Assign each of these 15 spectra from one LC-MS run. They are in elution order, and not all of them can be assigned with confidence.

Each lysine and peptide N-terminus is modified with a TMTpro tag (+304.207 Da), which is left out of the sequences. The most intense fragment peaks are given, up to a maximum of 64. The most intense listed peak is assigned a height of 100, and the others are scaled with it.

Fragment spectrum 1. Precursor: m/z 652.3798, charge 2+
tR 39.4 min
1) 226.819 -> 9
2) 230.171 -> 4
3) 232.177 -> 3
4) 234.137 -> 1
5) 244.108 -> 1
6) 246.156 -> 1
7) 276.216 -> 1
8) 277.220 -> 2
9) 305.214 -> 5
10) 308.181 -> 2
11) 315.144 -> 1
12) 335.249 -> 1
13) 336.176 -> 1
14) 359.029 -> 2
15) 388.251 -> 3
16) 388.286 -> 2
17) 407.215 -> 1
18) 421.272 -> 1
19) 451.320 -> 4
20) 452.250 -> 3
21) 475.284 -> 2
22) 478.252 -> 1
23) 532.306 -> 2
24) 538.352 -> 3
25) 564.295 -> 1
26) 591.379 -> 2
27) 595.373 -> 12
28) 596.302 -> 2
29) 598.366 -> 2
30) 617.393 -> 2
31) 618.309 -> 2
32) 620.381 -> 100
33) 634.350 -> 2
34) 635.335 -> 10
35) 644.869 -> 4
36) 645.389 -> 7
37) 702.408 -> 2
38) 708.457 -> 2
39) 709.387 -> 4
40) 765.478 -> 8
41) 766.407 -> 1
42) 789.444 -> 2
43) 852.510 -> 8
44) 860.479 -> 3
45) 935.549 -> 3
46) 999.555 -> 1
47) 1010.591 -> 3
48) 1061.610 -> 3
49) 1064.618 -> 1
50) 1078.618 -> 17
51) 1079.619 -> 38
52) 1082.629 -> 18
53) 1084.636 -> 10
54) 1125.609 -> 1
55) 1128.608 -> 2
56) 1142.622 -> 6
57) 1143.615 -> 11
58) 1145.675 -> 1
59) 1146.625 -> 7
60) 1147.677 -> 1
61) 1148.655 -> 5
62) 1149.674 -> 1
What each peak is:
mz,ion
451.32,y1
538.35,y2
595.37,y3
708.46,y4
765.48,y5
852.51,y6
452.25,b1
596.30,b3
709.39,b4
766.41,b5
475.28,b2-CH4SO
532.31,b3-CH4SO
645.39,b4-CH4SO
702.41,b5-CH4SO
789.44,b6-CH4SO
620.38,p-CH4SO++
305.21,cleaved tag
Hits:
1) M[+15.9949]SGIGSK - 0.90

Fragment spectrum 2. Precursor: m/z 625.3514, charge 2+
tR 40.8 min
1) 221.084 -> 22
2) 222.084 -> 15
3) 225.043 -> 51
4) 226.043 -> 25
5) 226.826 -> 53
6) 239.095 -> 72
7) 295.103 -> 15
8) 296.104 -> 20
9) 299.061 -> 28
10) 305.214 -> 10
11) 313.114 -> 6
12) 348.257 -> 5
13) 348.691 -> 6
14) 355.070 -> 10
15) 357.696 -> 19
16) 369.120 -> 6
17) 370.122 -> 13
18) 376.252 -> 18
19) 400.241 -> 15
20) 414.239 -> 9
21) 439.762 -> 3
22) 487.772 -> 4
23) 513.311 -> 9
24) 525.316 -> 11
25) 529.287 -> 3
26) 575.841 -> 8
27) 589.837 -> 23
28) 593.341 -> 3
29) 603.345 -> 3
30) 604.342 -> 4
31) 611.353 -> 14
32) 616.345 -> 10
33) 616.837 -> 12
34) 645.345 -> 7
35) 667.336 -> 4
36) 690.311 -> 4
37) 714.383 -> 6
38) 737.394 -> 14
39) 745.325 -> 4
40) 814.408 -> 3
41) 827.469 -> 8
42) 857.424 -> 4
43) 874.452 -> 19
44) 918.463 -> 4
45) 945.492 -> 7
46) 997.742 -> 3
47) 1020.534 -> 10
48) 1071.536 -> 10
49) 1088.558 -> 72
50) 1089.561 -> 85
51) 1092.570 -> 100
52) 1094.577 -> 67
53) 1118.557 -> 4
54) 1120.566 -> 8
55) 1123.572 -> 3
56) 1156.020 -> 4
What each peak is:
mz,ion
593.34,y5
737.39,y7
874.45,y8
376.25,b1
513.31,b2
714.38,b5
357.70,b5++
827.47,b6
414.24,b6++
487.77,b7++
857.42,y8-NH3
348.69,b5-H2O++
529.29,b8-H2O++
348.26,a1
616.35,p-H2O++
616.84,p-NH3++
305.21,cleaved tag
Hits:
1) AHGSGLFTR - 0.99

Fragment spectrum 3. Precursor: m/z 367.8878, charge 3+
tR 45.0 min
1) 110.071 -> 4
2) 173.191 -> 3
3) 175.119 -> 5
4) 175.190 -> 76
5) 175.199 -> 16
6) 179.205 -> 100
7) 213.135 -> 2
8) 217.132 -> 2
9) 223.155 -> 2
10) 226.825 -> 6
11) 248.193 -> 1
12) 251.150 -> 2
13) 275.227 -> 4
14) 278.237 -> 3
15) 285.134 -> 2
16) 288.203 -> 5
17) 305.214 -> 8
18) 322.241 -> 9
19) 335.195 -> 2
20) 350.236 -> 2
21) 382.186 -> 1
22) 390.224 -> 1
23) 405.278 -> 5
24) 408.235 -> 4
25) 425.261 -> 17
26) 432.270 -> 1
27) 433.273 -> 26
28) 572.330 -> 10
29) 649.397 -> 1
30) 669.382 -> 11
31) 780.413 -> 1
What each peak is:
mz,ion
175.12,y1
425.26,y3
213.14,y3++
669.38,y5
335.20,y5++
433.27,b2
408.24,y3-NH3
405.28,a2
110.07,immonium H
305.21,cleaved tag
Hits:
1) GAMLLHR - 0.80

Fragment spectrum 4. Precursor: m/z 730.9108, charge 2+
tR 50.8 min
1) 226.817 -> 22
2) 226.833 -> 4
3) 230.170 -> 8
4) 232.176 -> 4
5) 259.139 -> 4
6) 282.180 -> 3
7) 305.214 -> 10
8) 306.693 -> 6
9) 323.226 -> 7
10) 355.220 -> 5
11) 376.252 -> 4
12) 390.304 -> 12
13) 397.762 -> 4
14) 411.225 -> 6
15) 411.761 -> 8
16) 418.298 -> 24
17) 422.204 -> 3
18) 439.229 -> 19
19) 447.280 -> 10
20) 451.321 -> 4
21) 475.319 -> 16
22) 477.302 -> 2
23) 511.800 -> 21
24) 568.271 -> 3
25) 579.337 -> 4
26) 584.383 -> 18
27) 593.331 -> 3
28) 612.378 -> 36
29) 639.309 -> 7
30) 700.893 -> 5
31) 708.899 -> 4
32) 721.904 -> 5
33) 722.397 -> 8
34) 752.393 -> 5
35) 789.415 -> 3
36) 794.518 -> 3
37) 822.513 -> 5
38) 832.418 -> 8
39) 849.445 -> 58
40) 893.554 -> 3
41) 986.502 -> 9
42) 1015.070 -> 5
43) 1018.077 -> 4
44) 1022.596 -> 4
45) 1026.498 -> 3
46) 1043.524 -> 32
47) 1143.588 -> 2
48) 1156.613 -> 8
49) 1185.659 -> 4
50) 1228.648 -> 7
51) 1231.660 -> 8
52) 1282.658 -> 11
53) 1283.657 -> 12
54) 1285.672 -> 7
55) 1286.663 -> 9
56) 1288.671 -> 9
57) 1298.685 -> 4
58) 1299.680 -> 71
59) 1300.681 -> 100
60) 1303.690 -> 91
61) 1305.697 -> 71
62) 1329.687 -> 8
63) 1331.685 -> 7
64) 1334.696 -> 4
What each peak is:
mz,ion
439.23,y3
568.27,y4
639.31,y5
752.39,y6
849.45,y7
986.50,y8
1043.52,y9
418.30,b1
475.32,b2
612.38,b3
822.51,b5
411.76,b5++
893.55,b6
447.28,b6++
1022.60,b7
511.80,b7++
1185.66,b8
593.33,b8++
259.14,y2-NH3
422.20,y3-NH3
832.42,y7-NH3
1026.50,y9-NH3
390.30,a1
584.38,a3
794.52,a5
721.90,p-H2O++
722.40,p-NH3++
282.18,PLA internal
411.23,PLAE internal
305.21,cleaved tag
Hits:
1) LGHPLAEYTR - 0.99

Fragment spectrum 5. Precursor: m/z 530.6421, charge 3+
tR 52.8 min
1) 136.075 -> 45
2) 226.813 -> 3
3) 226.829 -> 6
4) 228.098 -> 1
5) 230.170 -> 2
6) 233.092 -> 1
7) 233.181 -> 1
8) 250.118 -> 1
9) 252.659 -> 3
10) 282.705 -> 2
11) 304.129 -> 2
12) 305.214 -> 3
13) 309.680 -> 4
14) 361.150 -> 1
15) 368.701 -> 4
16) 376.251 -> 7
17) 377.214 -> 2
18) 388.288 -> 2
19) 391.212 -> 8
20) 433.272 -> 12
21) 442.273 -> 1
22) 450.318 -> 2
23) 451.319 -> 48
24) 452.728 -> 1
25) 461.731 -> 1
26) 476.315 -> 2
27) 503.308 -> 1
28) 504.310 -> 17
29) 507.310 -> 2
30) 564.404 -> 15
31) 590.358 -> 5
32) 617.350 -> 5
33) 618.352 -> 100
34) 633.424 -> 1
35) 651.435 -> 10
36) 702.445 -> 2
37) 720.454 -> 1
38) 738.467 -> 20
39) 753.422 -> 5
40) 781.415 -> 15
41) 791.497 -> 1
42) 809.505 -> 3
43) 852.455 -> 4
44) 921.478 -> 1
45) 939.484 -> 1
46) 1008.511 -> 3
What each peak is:
mz,ion
451.32,y1
564.40,y2
282.71,y2++
651.44,y3
738.47,y4
809.51,y5
376.25,b1
433.27,b2
504.31,b3
618.35,b4
781.42,b5
852.46,b6
939.48,b7
633.42,y3-H2O
720.45,y4-H2O
791.50,y5-H2O
921.48,b7-H2O
1008.51,b8-H2O
476.32,a3
590.36,a4
753.42,a5
136.08,immonium Y
305.21,cleaved tag
Hits:
1) AGANYASSLK - 0.99

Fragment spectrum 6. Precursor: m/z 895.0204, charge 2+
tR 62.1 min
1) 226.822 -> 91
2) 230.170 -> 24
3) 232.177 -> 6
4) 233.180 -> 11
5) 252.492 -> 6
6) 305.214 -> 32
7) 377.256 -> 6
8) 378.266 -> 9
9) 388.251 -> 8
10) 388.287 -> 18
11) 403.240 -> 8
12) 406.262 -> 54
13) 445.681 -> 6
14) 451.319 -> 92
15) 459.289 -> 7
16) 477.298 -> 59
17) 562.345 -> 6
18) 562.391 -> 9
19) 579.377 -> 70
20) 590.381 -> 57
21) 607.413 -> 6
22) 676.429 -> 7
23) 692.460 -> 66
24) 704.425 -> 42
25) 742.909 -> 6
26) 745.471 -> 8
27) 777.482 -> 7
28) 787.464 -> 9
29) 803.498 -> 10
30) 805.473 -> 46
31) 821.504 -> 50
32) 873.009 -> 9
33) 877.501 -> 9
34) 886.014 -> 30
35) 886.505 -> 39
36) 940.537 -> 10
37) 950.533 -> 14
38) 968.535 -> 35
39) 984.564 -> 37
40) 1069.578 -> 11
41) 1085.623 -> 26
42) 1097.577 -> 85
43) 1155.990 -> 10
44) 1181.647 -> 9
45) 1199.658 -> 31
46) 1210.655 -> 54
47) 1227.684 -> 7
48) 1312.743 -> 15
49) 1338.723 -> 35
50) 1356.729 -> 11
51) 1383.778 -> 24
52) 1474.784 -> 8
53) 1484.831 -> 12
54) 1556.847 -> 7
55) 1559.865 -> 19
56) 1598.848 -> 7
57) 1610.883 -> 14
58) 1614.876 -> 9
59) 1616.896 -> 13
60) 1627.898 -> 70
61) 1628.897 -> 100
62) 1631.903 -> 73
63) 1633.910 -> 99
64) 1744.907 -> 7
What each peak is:
mz,ion
451.32,y1
579.38,y2
692.46,y3
821.50,y4
984.56,y5
1085.62,y6
1199.66,y7
1312.74,y8
1383.78,y9
406.26,b1
477.30,b2
590.38,b3
704.43,b4
805.47,b5
968.54,b6
1097.58,b7
1210.66,b8
1338.72,b9
803.50,y4-H2O
1181.65,y7-H2O
459.29,b2-H2O
787.46,b5-H2O
950.53,b6-H2O
378.27,a1
562.39,a3
676.43,a4
777.48,a5
940.54,a6
1069.58,a7
886.01,p-H2O++
886.51,p-NH3++
305.21,cleaved tag
Hits:
1) TALNTYELQK - 0.99

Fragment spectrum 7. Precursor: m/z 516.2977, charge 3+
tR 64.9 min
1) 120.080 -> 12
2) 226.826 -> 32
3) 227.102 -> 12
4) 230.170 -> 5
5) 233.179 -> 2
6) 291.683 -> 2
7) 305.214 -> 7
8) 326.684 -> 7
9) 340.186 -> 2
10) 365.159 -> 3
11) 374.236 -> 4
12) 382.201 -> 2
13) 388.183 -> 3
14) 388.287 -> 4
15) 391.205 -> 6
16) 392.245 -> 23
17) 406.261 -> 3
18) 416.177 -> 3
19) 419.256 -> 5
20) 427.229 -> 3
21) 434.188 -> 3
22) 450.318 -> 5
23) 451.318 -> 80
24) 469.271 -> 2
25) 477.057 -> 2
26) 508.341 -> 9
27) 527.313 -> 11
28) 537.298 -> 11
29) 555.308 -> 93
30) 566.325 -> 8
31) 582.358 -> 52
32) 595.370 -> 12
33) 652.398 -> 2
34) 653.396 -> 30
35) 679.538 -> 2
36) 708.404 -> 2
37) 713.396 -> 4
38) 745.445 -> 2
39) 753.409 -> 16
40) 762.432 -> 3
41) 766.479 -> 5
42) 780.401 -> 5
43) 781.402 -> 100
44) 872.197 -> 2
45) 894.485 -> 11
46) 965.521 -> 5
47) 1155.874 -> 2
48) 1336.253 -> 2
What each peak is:
mz,ion
451.32,y1
582.36,y2
291.68,y2++
653.40,y3
766.48,y4
392.25,b1
555.31,b2
781.40,b4
894.49,b5
965.52,b6
537.30,b2-H2O
527.31,a2
753.41,a4
227.10,PE internal
340.19,PEL internal
305.21,cleaved tag
Hits:
1) SYPELAMK - 0.99

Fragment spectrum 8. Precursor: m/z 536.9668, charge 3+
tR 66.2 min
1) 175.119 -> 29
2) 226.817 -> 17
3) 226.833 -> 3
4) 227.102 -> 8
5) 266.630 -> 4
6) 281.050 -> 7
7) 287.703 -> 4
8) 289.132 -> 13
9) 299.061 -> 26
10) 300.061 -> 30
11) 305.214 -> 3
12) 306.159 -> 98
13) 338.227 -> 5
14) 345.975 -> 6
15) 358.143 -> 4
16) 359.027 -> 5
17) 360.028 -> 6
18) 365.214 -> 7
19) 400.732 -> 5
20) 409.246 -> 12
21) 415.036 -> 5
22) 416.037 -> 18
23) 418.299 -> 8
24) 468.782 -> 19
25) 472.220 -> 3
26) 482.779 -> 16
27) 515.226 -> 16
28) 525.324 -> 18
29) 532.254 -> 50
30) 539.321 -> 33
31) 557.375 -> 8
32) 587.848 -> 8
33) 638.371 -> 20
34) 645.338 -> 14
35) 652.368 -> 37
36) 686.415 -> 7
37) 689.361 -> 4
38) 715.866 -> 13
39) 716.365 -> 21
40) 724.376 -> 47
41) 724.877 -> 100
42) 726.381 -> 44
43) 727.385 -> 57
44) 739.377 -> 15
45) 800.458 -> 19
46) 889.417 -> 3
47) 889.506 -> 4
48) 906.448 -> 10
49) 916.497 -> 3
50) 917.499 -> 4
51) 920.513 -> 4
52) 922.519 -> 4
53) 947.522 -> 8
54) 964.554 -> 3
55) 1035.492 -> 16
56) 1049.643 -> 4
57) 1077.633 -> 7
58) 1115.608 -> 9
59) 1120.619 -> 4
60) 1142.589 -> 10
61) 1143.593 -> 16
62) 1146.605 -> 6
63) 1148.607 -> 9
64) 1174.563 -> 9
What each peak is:
mz,ion
175.12,y1
306.16,y2
532.25,y4
266.63,y4++
645.34,y5
906.45,y7
1035.49,y8
418.30,b1
287.70,b2++
409.25,b4++
964.55,b5
482.78,b5++
1077.63,b6
539.32,b6++
587.85,b7++
652.37,b8++
289.13,y2-NH3
515.23,y4-NH3
889.42,y7-NH3
1174.56,y9-NH3
557.38,b2-NH3
686.42,b3-NH3
800.46,b4-NH3
400.73,b4-NH3++
947.52,b5-NH3
1049.64,a6
227.10,PE internal
358.14,PEM internal
305.21,cleaved tag
Hits:
1) LRENFLPEMR - 0.99

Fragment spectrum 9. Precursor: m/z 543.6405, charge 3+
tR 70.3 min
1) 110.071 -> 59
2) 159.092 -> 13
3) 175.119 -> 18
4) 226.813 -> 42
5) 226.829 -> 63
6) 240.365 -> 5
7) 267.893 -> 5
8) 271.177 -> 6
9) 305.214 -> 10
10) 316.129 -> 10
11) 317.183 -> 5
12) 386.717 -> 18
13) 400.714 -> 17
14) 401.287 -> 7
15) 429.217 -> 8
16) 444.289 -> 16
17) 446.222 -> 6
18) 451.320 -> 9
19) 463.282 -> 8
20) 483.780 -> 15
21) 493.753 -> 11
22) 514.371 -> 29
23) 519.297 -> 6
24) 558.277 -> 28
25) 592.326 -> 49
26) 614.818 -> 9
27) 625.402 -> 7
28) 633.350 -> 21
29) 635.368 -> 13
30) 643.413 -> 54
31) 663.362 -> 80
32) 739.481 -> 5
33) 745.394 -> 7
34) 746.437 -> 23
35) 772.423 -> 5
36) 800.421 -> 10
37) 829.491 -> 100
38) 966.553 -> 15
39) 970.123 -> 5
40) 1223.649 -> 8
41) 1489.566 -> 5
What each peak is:
mz,ion
175.12,y1
401.29,y3
514.37,y4
643.41,y5
829.49,y6
966.55,y7
483.78,y7++
519.30,y8++
1223.65,y10
463.28,b2
592.33,b3
663.36,b4
800.42,b5
400.71,b5++
493.75,b6++
558.28,b7++
614.82,b8++
271.18,y2-NH3
625.40,y5-H2O
635.37,a4
772.42,a5
316.13,WE internal
110.07,immonium H
159.09,immonium W
305.21,cleaved tag
Hits:
1) TGEAHWEILLR - 0.99

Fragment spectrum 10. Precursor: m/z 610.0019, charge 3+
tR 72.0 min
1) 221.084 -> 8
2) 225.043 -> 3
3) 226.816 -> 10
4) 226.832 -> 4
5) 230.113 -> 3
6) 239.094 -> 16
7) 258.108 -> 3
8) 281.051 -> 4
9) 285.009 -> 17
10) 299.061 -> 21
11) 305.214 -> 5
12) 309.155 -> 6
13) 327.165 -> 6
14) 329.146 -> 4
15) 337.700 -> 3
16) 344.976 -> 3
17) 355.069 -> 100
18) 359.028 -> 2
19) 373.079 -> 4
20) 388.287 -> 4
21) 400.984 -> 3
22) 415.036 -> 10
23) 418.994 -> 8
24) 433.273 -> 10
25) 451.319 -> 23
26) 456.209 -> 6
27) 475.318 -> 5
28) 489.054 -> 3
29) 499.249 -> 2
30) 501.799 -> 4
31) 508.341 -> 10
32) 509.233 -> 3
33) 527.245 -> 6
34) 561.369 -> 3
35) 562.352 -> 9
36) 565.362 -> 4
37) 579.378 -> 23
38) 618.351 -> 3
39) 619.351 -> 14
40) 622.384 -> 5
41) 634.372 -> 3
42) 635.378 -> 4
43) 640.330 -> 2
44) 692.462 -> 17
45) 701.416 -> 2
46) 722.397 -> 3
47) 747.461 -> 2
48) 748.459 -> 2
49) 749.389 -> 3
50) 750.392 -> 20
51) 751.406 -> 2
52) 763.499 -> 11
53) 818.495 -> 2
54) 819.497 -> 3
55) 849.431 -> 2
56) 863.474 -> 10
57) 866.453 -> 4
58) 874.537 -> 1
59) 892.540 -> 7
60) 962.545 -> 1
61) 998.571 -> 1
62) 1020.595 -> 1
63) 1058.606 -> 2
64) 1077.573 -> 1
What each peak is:
mz,ion
451.32,y1
508.34,y2
622.38,y3
866.45,y5
433.27,b1
619.35,b2
750.39,b3
863.47,b4
962.55,b5
1077.57,b6
849.43,y5-NH3
722.40,a3
305.21,cleaved tag
Hits:
1) QWMLVDENGK - 0.99

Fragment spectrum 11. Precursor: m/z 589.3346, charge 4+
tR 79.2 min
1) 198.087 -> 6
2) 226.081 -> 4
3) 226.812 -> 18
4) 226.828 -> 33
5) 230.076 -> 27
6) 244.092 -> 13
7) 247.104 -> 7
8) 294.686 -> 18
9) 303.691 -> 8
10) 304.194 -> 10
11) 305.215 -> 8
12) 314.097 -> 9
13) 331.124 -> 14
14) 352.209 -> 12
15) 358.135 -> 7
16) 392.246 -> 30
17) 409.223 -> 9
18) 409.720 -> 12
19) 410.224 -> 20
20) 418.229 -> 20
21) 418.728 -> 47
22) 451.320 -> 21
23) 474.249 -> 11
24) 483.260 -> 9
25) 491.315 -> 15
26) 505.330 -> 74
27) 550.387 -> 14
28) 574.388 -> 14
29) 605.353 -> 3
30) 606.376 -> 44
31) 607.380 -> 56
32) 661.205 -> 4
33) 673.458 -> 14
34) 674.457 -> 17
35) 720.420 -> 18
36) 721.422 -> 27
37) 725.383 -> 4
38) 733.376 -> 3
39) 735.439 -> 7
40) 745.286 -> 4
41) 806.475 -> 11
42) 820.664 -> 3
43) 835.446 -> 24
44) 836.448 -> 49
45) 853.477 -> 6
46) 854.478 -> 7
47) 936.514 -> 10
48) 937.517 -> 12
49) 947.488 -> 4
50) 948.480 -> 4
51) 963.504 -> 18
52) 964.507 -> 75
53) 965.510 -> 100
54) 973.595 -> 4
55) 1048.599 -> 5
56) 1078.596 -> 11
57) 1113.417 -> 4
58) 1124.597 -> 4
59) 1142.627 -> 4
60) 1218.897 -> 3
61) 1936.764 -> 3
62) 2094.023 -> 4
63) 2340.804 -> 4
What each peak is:
mz,ion
451.32,y1
392.25,b1
491.32,b2
735.44,b4
806.48,b5
1048.60,b7
605.35,y3-NH3
305.22,cleaved tag
Hits:
1) SVPFALESENAVALNGK - 0.90

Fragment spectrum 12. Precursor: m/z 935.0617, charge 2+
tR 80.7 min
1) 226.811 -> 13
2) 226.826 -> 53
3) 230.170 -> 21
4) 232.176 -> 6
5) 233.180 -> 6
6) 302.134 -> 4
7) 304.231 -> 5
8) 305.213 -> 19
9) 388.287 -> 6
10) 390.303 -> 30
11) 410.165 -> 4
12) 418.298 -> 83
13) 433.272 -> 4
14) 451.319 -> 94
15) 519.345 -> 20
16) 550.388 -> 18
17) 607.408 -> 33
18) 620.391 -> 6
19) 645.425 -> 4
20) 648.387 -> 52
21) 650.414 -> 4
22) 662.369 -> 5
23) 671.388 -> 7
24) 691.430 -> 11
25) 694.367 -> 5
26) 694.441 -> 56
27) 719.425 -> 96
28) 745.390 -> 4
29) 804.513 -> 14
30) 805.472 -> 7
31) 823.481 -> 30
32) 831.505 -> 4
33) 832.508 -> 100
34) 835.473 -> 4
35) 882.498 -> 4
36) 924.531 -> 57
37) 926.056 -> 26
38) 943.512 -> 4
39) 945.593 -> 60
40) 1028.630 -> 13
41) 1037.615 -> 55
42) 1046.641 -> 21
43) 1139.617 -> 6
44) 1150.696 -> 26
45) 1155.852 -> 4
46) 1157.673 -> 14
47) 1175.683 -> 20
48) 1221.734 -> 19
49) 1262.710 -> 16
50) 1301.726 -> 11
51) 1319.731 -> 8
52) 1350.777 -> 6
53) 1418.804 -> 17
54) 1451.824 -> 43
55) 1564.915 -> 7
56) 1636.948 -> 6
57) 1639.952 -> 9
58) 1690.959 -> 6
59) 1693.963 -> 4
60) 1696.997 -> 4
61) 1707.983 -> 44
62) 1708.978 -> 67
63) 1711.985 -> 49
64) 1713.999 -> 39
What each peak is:
mz,ion
451.32,y1
550.39,y2
607.41,y3
694.44,y4
823.48,y5
924.53,y6
1037.62,y7
1150.70,y8
1221.73,y9
1350.78,y10
1451.82,y11
418.30,b1
519.35,b2
648.39,b3
719.43,b4
832.51,b5
945.59,b6
1046.64,b7
1175.68,b8
1262.71,b9
1319.73,b10
1418.80,b11
805.47,y5-H2O
1028.63,b7-H2O
1157.67,b8-H2O
1301.73,b10-H2O
390.30,a1
620.39,a3
691.43,a4
804.51,a5
926.06,p-H2O++
302.13,TEA internal
305.21,cleaved tag
Hits:
1) ITEAILTESGVK - 0.99

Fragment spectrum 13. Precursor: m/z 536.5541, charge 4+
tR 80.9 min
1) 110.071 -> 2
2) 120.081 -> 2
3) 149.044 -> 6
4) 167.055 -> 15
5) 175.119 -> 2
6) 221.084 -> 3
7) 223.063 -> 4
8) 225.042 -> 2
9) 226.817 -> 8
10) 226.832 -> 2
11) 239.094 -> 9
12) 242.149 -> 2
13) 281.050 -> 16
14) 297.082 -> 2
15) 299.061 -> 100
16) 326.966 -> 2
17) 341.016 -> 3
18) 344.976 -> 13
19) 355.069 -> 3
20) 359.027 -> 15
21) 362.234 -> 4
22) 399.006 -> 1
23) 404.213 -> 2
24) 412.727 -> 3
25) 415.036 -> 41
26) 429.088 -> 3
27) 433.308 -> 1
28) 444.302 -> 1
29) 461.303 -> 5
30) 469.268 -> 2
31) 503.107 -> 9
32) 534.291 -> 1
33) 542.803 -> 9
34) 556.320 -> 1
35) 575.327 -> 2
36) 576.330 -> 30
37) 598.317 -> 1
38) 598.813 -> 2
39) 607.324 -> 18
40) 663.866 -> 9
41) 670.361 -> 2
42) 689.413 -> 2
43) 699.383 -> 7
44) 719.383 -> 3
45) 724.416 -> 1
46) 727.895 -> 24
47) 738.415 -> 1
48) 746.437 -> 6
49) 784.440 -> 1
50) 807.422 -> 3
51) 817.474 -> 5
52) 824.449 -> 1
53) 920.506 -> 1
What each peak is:
mz,ion
175.12,y1
444.30,y3
824.45,y6
412.73,y6++
469.27,y7++
542.80,y8++
607.32,y9++
663.87,y10++
699.38,y11++
727.90,y12++
784.44,y13++
362.23,b1
461.30,b2
576.33,b3
689.41,b4
746.44,b5
817.47,b6
556.32,y4-NH3
670.36,y5-NH3
807.42,y6-NH3
404.21,y6-NH3++
920.51,y7-NH3
534.29,y8-NH3++
598.32,y9-H2O++
598.81,y9-NH3++
719.38,y12-NH3++
433.31,a2
242.15,IGA internal
110.07,immonium H
120.08,immonium F
Hits:
1) GVDIGAIEFIHNELRR - 0.99

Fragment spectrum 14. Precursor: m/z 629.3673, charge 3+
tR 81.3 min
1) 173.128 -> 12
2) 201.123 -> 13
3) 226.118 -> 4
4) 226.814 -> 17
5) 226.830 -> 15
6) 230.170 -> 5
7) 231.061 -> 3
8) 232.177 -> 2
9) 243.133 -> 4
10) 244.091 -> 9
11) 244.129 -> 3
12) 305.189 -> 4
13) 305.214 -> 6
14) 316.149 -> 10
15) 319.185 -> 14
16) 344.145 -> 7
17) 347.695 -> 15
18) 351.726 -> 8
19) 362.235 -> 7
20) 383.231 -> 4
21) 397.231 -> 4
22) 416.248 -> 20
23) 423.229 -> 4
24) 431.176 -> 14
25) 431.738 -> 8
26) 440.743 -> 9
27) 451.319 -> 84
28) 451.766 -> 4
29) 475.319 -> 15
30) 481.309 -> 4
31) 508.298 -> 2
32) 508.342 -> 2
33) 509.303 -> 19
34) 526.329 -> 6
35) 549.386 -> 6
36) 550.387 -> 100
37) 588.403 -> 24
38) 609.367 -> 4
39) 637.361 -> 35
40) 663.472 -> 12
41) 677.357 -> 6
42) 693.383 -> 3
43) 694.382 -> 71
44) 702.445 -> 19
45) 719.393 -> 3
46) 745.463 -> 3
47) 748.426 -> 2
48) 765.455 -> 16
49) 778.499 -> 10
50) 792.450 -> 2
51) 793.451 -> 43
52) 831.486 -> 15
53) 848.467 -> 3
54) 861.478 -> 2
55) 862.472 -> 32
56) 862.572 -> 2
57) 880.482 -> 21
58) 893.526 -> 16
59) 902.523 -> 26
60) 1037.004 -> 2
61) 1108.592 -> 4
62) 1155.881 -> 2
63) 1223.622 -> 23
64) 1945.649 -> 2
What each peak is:
mz,ion
451.32,y1
550.39,y2
663.47,y3
778.50,y4
893.53,y5
362.24,b1
509.30,b2
637.36,b3
694.38,b4
793.45,b5
880.48,b6
1108.59,b8
1223.62,b9
677.36,b4-NH3
862.47,b6-H2O
481.31,a2
609.37,a3
765.46,a5
173.13,SI-CO internal
201.12,SI internal
226.12,GVS-H2O internal
231.06,DD internal
244.13,GVS internal
316.15,SID internal
344.15,IDD internal
431.18,SIDD internal
305.21,cleaved tag
Hits:
1) GFQGVSIDDIVK - 0.99

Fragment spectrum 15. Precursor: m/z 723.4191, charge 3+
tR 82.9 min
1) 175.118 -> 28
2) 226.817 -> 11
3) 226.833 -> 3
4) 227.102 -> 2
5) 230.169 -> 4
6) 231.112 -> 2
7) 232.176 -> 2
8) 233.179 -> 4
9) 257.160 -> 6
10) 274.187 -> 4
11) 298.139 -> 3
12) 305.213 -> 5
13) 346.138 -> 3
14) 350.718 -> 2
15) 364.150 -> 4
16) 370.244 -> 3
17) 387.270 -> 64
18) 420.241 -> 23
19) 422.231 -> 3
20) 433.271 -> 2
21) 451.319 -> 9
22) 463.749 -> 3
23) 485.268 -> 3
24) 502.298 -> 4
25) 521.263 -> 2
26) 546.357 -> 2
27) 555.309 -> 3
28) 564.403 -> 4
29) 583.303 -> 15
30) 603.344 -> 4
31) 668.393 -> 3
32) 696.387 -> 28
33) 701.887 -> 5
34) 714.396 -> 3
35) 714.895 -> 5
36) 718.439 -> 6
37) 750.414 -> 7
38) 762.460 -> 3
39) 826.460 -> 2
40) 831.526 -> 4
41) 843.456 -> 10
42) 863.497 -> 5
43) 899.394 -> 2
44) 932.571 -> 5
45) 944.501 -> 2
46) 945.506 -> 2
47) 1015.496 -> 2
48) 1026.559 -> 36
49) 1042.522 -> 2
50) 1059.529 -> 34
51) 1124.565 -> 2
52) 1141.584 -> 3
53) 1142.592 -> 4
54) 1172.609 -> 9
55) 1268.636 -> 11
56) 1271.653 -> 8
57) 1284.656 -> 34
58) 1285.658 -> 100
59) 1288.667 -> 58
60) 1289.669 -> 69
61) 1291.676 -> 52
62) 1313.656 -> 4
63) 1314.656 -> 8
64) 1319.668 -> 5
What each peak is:
mz,ion
451.32,y1
564.40,y2
826.46,y4
433.27,b1
546.36,b2
718.44,b4
831.53,b5
932.57,b6
305.21,cleaved tag
Hits:
1) QITAITPEALDM[+15.9949]LK - 0.90
Another precursor seems to contribute: DYIFTDLVR/2 at m/z 723.40, with y1 175.12, y2 274.19, y3 387.27, y4 502.30, b2 583.30, y5 603.34, b3 696.39, y6 750.41, b4 843.46, y7 863.50, b5 944.50, y8 1026.56, b6 1059.53, b7 1172.61

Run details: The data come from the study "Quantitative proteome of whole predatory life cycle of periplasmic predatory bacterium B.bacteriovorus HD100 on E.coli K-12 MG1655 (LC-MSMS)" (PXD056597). Organism(s): Bdellovibrio bacteriovorus HD100. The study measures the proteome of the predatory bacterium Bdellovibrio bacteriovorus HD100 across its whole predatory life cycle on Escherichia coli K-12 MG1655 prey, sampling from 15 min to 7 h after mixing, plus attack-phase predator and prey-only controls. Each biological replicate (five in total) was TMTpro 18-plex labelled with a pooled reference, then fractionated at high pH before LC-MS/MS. The sample: strain: HD100 and K-12 MG1655; material: cell pellet; genotype: wild type; medium: Ca/HEPES buffer. Proteolysis was carried out with trypsin. Note that the instrument was Orbitrap Fusion Lumos.